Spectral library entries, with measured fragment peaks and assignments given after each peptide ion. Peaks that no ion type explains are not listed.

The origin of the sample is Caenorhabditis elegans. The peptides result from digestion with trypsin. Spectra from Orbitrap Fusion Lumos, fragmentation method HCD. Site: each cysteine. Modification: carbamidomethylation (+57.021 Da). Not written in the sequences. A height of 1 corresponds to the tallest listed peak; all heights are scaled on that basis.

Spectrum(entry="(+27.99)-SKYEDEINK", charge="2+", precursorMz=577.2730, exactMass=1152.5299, peaks=[(129.1026,0.75,"y1-H2O+"),(130.0873,0.11,"y1-NH3+"),(136.0749,0.10,"immonium Y"),(147.1129,0.27,"y1+"),(226.1194,0.75,"b2-H2O+"),(244.1303,0.43,"b2+"),(261.1570,0.53,"y2+"),(374.2409,0.15,"y3+"),(407.2000,0.16,"b3+"),(519.7574,0.16,"y8++"),(568.7676,0.16,"precursor-NH3++"),(618.3105,0.25,"y5+"),(651.2612,0.12,"b5+"),(747.3575,0.47,"y6+"),(910.4164,1.00,"y7+")])
Reliability: high